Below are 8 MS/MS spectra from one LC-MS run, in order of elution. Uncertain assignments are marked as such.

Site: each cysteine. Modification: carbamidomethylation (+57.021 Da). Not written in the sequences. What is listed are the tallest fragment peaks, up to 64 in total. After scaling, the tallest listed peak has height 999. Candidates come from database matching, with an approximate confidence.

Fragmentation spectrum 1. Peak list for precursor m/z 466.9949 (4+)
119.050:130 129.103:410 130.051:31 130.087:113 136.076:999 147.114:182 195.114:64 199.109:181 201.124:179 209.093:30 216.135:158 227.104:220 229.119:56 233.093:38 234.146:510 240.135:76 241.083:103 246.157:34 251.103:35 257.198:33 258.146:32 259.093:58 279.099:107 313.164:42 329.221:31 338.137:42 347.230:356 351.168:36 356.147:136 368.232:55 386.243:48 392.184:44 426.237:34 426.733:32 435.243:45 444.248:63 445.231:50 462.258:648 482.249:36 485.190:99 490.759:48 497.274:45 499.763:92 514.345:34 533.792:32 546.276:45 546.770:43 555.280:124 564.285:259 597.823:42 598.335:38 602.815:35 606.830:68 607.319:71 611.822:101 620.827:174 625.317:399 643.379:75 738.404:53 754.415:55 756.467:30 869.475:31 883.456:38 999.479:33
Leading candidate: KKEKEPEEELYDLSK, confident
Explained intensity: 87%; From protein: Fermitin family homolog 3 (FERMT3, Q86UX7); Residues: 152-166; Precursor neutral mass: 1863.950 Da
Assignments:
| m/z | ion |
|---|---|
| 136.076 | imm. Y |
| 462.258 | y4 |
| 234.146 | y2 |
| 129.103 | b2 2+ |
| 625.317 | y5 |
| 347.230 | y3 |
| 564.285 | b9 2+ |
| 227.104 | EP internal |
| 147.114 | y1 |
| 199.109 | EP-CO internal |
| 201.124 | LS internal |
| 620.827 | b10 2+ |
| 216.135 | y2-H2O |
| 356.147 | EPE internal |
| 555.280 | b9-H2O 2+ |
| 130.087 | y1-NH3 |
| 279.099 | YD internal |
| 241.083 | EE-H2O internal |
| 611.822 | b10-H2O 2+ |
| 485.190 | EPEE internal |
| 499.763 | b8 2+ |
| 240.135 | KE-H2O internal |
| 643.379 | b5 |
| 444.248 | y4-H2O |
| 259.093 | EE internal |
| 229.119 | DL internal |
| 368.232 | b3-H2O |
| 738.404 | y6 |
| 445.231 | y4-NH3 |
| 490.759 | b8-H2O 2+ |
| 386.243 | b3 |
| 435.243 | b7 2+ |
| 392.184 | LYD internal |
| 313.164 | y5 2+ |
| 338.137 | EPE-H2O internal |
| 251.103 | YD-CO internal |
| 426.237 | b7-H2O 2+ |
| 257.198 | b2 |
| 258.146 | KE internal |
| 426.733 | b7-NH3 2+ |
| 329.221 | y3-H2O |
| 869.475 | b7 |
| 209.093 | EP-H2O internal |

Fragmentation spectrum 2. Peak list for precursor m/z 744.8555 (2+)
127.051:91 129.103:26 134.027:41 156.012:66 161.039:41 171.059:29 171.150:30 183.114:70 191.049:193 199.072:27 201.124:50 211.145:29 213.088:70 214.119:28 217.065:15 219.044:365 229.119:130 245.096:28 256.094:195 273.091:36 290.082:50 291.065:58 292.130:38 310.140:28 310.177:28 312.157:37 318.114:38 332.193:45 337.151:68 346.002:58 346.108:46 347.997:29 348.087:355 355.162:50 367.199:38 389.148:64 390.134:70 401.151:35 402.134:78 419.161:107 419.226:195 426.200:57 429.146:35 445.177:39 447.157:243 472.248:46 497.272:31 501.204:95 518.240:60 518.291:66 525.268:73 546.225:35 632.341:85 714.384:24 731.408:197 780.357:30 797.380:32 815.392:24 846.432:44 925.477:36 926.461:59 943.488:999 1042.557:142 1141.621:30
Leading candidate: GCEVVPDVNVSGQK via the M+1 peak, fairly confident
Explained intensity: 40%; From protein: Fermitin family homolog 3 (FERMT3, Q86UX7); Residues: 406-419; Precursor neutral mass: 1487.696 Da (M+1 peak)
Assignments:
| m/z | ion |
|---|---|
| 943.488 | y9 |
| 731.408 | y7 |
| 419.226 | y4 |
| 1042.557 | y10 |
| 632.341 | y6 |
| 525.268 | PDVNV internal |
| 518.291 | y5 |
| 389.148 | CEV internal |
| 926.461 | y9-NH3 |
| 426.200 | PDVN internal |
| 472.248 | y9 2+ |
| 332.193 | y3 |
| 846.432 | y8 |
| 312.157 | VPD internal |
| 925.477 | y9-H2O |
| 1141.621 | y11 |
| 129.103 | y1-H2O |
| 714.384 | y7-NH3 |

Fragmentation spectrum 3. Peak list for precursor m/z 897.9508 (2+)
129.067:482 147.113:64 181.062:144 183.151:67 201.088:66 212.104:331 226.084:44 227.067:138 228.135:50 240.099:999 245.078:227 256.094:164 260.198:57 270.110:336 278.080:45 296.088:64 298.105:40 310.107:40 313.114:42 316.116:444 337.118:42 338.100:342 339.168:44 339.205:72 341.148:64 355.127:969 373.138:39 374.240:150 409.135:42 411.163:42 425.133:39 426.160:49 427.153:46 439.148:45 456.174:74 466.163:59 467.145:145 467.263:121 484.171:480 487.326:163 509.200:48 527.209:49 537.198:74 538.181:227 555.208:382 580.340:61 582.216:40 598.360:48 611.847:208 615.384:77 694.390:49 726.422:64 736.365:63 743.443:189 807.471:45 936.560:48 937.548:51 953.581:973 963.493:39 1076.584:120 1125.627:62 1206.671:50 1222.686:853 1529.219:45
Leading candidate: (+42.01)-SQDEAPGDPIQQLNLK, confident
Explained intensity: 69%; From protein: Fermitin family homolog 3 (FERMT3, Q86UX7); Residues: 390-405; Precursor neutral mass: 1793.887 Da
Assignments:
| m/z | ion |
|---|---|
| 240.099 | b2-H2O |
| 953.581 | y8 |
| 355.127 | b3-H2O |
| 1222.686 | y11 |
| 484.171 | b4-H2O |
| 316.116 | DEA internal |
| 555.208 | b5-H2O |
| 270.110 | PGD internal |
| 245.078 | DE internal |
| 611.847 | y11 2+ |
| 743.443 | y6 |
| 487.326 | y4 |
| 374.240 | y3 |
| 227.067 | DE-H2O internal |
| 467.263 | PIQQ internal |
| 615.384 | y5 |
| 339.205 | PIQ internal |
| 201.088 | EA internal |
| 147.113 | y1 |
| 726.422 | y6-NH3 |
| 341.148 | APGD internal |
| 1125.627 | y10 |
| 260.198 | y2 |
| 228.135 | LN internal |
| 694.390 | PIQQLN internal |
| 936.560 | y8-NH3 |
| 598.360 | y5-NH3 |
| 298.105 | DEA-H2O internal |
| 373.138 | b3 |

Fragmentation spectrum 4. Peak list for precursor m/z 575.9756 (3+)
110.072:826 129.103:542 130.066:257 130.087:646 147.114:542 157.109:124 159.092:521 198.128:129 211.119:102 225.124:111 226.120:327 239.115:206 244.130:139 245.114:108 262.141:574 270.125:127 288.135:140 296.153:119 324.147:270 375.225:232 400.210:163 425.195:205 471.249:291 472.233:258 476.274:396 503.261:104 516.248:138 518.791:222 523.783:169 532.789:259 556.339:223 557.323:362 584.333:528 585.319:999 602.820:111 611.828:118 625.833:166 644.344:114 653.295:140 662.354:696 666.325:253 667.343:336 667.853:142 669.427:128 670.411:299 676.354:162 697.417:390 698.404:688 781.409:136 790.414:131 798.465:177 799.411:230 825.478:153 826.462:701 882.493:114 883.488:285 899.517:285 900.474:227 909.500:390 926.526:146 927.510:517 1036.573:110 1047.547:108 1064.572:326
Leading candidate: RQ(+0.98)WLLQTHWTLDK, tentative or RQWLLQ(+0.98)THWTLDK, tentative
From protein: Fermitin family homolog 3 (FERMT3, Q86UX7); Residues: 70-82; Precursor neutral mass: 1724.905 Da
Assignments under the best match:
| m/z | ion |
|---|---|
| 585.319 | b4 |
| 110.072 | imm. H |
| 826.462 | b6 |
| 662.354 | y5 |
| 698.404 | b5 |
| 130.087 | y1-NH3 |
| 262.141 | y2 |
| 147.114 | y1 |
| 129.103 | y1-H2O |
| 159.092 | imm. W |
| 927.510 | b7 |
| 476.274 | y4 |
| 909.500 | b7-H2O |
| 557.323 | a4 |
| 667.343 | b10-H2O 2+ |
| 1064.572 | b8 |
| 670.411 | a5 |
| 899.517 | a7 |
| 324.147 | HW internal |
| 532.789 | b8 2+ |
| 472.233 | b3 |
| 375.225 | y3 |
| 799.411 | y6 |
| 239.115 | TH internal |
| 425.195 | THW internal |
| 798.465 | a6 |
| 523.783 | b8-H2O 2+ |
| 625.833 | b9 2+ |
| 400.210 | y6 2+ |
| 676.354 | b10 2+ |
| 288.135 | WT internal |
| 244.130 | y2-H2O |
| 516.248 | WTLD internal |
| 781.409 | y6-H2O |
| 790.414 | b12 2+ |
| 270.125 | WT-H2O internal |
| 296.153 | HW-CO internal |
| 644.344 | y5-H2O |
| 1036.573 | a8 |
| 245.114 | y2-NH3 |
| 1047.547 | b8-NH3 |
| 211.119 | TH-CO internal |

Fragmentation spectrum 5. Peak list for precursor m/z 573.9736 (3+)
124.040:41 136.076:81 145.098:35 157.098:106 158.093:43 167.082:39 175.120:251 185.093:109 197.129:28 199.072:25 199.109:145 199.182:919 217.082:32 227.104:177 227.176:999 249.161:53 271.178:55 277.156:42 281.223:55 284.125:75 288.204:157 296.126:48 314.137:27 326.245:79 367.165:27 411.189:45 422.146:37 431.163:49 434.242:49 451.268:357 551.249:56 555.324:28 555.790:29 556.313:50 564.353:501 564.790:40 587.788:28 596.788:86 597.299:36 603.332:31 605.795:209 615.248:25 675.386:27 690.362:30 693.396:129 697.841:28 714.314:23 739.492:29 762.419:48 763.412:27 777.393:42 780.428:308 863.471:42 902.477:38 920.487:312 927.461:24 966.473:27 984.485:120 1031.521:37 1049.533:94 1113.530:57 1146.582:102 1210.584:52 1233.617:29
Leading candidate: LLVPSPEGM(+15.99)SEIYLR, confident
Explained intensity: 90%; From protein: Fermitin family homolog 3 (FERMT3, Q86UX7); Residues: 424-438; Precursor neutral mass: 1718.899 Da
Assignments:
| m/z | ion |
|---|---|
| 227.176 | b2 |
| 199.182 | a2 |
| 564.353 | y4 |
| 451.268 | y3 |
| 920.487 | y8-CH4SO |
| 780.428 | y6 |
| 175.120 | y1 |
| 605.795 | y10 2+ |
| 227.104 | PE internal |
| 288.204 | y2 |
| 199.109 | PE-CO internal |
| 693.396 | y5 |
| 984.485 | y8 |
| 185.093 | PS internal |
| 157.098 | PS-CO internal |
| 1146.582 | y10-CH4SO |
| 1049.533 | y9-CH4SO |
| 596.788 | y10-H2O 2+ |
| 136.076 | imm. Y |
| 326.245 | b3 |
| 284.125 | PEG internal |
| 1113.530 | y9 |
| 271.178 | y2-NH3 |
| 249.161 | IY-CO internal |
| 1210.584 | y10 |
| 434.242 | y3-NH3 |
| 431.163 | PEGM(+15.99) internal |
| 762.419 | y6-H2O |
| 296.126 | SPE-H2O internal |
| 411.189 | PSPE internal |
| 158.093 | y1-NH3 |
| 277.156 | IY internal |
| 863.471 | y7-CH4SO |
| 167.082 | PS-H2O internal |
| 217.082 | SE internal |
| 1233.617 | y11-CH4SO |
| 197.129 | VP internal |
| 697.841 | y12 2+ |
| 966.473 | y8-H2O |
| 675.386 | y5-H2O |
| 314.137 | SPE internal |
| 615.248 | PSPEGM(+15.99) internal |
| 199.072 | SE-H2O internal |
| 927.461 | y7 |

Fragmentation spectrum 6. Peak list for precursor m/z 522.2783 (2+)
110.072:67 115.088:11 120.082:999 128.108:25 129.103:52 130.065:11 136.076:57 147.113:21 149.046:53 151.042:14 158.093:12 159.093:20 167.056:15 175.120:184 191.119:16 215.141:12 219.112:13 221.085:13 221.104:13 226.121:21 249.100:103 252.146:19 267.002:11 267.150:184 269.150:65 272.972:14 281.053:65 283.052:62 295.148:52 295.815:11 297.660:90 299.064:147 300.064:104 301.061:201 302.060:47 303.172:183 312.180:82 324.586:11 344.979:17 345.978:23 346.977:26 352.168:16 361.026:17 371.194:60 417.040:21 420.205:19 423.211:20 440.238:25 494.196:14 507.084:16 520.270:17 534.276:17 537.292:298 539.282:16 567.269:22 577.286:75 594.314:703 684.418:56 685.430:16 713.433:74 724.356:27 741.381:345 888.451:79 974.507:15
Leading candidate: (+42.01)-LFFGPQHR, confident
Explained intensity: 71%; From protein: Fermitin family homolog 3 (FERMT3, Q86UX7); Residues: 91-98; Precursor neutral mass: 1042.542 Da
Assignments:
| m/z | ion |
|---|---|
| 120.082 | imm. F |
| 594.314 | y5 |
| 741.381 | y6 |
| 537.292 | y4 |
| 267.150 | FF-CO internal |
| 175.120 | y1 |
| 303.172 | b2 |
| 297.660 | y5 2+ |
| 312.180 | y2 |
| 888.451 | y7 |
| 577.286 | y5-NH3 |
| 110.072 | imm. H |
| 269.150 | y4 2+ |
| 371.194 | y6 2+ |
| 295.148 | FF internal |
| 724.356 | y6-NH3 |
| 128.108 | a1 |
| 440.238 | y3 |
| 226.121 | PQ internal |
| 423.211 | y3-NH3 |
| 520.270 | y4-NH3 |
| 352.168 | FFG internal |
| 158.093 | y1-NH3 |

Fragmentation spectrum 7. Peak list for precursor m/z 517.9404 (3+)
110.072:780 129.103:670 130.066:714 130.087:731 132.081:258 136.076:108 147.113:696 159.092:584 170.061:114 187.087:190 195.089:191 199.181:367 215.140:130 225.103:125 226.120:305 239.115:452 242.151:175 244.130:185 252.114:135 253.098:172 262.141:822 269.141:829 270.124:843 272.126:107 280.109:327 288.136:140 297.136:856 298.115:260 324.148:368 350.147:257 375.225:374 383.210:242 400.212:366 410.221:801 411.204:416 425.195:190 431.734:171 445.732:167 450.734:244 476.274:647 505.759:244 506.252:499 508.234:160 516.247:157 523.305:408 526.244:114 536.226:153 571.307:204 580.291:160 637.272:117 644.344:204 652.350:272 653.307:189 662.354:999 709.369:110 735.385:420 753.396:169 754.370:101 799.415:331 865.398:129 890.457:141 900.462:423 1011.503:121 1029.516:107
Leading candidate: (-17.03)-QWLLQTHWTLDK, confident
Explained intensity: 65%; From protein: Fermitin family homolog 3 (FERMT3, Q86UX7); Residues: 71-82; Precursor neutral mass: 1550.799 Da
Assignments:
| m/z | ion |
|---|---|
| 662.354 | y5 |
| 270.124 | a2 |
| 262.141 | y2 |
| 110.072 | imm. H |
| 130.087 | y1-NH3 |
| 147.113 | y1 |
| 129.103 | y1-H2O |
| 476.274 | y4 |
| 159.092 | imm. W |
| 506.252 | y8-NH3 2+ |
| 239.115 | TH internal |
| 900.462 | y7 |
| 735.385 | b6-H2O |
| 411.204 | b3 |
| 375.225 | y3 |
| 324.148 | HW internal |
| 400.212 | y6 2+ |
| 799.415 | y6 |
| 280.109 | b2-H2O |
| 652.350 | b5 |
| 505.759 | y8-H2O 2+ |
| 450.734 | y7 2+ |
| 383.210 | a3 |
| 571.307 | y9 2+ |
| 644.344 | y5-H2O |
| 425.195 | THW internal |
| 244.130 | y2-H2O |
| 242.151 | LQ internal |
| 753.396 | b6 |
| 445.732 | b7 2+ |
| 580.291 | b9-H2O 2+ |
| 516.247 | WTLD internal |
| 890.457 | b7 |
| 288.136 | WT internal |
| 215.140 | TL internal |
| 1011.503 | y8-NH3 |
| 526.244 | THWT internal |

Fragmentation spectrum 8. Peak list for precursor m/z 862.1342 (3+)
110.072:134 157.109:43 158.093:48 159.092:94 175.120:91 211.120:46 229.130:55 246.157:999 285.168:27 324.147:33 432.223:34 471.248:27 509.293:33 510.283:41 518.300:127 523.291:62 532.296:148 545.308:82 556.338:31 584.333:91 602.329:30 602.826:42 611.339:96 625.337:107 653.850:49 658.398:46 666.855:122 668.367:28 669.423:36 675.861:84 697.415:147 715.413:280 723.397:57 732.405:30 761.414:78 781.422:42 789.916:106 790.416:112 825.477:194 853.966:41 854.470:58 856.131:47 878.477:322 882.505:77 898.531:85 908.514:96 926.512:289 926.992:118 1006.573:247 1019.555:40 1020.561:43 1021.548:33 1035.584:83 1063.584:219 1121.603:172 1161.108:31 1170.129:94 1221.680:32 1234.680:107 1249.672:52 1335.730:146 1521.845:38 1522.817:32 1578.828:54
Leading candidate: RQWLLQTHWTLDKYGILADAR, confident
Explained intensity: 83%; From protein: Fermitin family homolog 3 (FERMT3, Q86UX7); Residues: 70-90; Precursor neutral mass: 2583.381 Da
Assignments:
| m/z | ion |
|---|---|
| 246.157 | y2 |
| 878.477 | y8 |
| 715.413 | y7 |
| 1006.573 | y9 |
| 1063.584 | b8 |
| 825.477 | b6 |
| 1121.603 | y10 |
| 532.296 | b8 2+ |
| 697.415 | b5 |
| 1335.730 | y12 |
| 110.072 | imm. H |
| 666.855 | b10-H2O 2+ |
| 926.992 | b14-NH3 2+ |
| 790.416 | b12 2+ M+1 |
| 1234.680 | y11 |
| 625.337 | b9 2+ |
| 789.916 | b12 2+ |
| 908.514 | b7-H2O |
| 1170.129 | b19 2+ |
| 159.092 | imm. W |
| 584.333 | b4 |
| 175.120 | y1 |
| 675.861 | b10 2+ |
| 1035.584 | a8 |
| 545.308 | y5 |
| 761.414 | y13 2+ |
| 523.291 | b8-H2O 2+ |
| 854.470 | b13 2+ M+1 |
| 723.397 | b11-H2O 2+ |
| 229.130 | y2-NH3 |
| 1578.828 | b12 |
| 1249.672 | b9 |
| 158.093 | y1-NH3 |
| 856.131 | p-H2O 3+ |
| 658.398 | y6 |
| 1020.561 | b16 2+ |
| 157.109 | y1-H2O |
| 853.966 | b13 2+ |
| 669.423 | a5 |
| 432.223 | y4 |
| 324.147 | HW internal |
| 556.338 | a4 |
| 1161.108 | b19-H2O 2+ |
| 732.405 | b11 2+ |
| 668.367 | y12 2+ |
| 285.168 | b2 |
| 471.248 | b3 |

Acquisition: Source organism: Homo sapiens. Proteins were digested with trypsin. MS/MS fragmentation: HCD.